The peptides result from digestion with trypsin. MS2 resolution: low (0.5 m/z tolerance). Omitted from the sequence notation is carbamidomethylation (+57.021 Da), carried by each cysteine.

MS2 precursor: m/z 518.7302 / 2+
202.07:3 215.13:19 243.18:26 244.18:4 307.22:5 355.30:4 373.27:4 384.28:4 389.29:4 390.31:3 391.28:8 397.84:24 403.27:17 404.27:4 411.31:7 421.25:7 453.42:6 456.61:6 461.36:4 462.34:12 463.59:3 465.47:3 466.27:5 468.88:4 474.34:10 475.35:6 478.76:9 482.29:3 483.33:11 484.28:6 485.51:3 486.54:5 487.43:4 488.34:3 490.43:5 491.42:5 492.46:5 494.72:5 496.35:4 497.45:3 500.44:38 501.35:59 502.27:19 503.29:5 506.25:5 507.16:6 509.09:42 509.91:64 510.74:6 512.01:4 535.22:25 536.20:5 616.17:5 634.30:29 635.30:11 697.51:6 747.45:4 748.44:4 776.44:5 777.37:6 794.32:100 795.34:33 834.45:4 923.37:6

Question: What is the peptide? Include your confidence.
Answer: IECVNNCK (prob. 0.99)

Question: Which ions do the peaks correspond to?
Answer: y2 (307.22), y3 (421.25), y4 (535.22), y5 (634.30), y6 (794.32), y6^2+ (397.84), y7 (923.37), y7^2+ (462.34), b2 (243.18), b3 (403.27), b4 (502.27), y6-17 (777.37), a2 (215.13), a4 (474.34), precursor-18^2+ (509.91), b4 iso1 (503.29), y4 iso1 (536.20), y5 iso1 (635.30), y6 iso1 (795.34)